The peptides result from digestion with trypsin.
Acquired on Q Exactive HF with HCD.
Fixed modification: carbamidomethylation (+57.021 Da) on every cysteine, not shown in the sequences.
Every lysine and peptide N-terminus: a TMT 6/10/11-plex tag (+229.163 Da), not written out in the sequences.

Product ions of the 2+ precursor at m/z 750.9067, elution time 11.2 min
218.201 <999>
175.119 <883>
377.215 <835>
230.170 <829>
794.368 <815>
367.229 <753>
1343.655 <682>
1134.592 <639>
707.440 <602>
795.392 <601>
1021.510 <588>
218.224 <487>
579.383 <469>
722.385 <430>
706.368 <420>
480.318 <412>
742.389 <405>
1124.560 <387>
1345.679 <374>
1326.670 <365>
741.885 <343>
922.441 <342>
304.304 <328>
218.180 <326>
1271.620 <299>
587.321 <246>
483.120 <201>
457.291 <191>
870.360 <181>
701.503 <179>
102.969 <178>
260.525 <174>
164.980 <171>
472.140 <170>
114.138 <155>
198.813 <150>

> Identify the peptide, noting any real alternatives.
  HIVQPGCPAHR (0.95)

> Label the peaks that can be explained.
ion	m/z
y1	175.119
y7	794.368
y8	922.441
y9	1021.510
y10	1134.592
b1	367.229
b2	480.318
b3	579.383
b4	707.440
b10	1326.670
precursor-NH3²⁺	742.389
intact tag	230.170

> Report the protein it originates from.
Dephospho-CoA kinase domain-containing protein (Dcakd, Q6AY55), residues 37 to 47.

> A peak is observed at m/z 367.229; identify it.
m/z 367.229 is due to b1, that is, the first residue (H), charge 1+.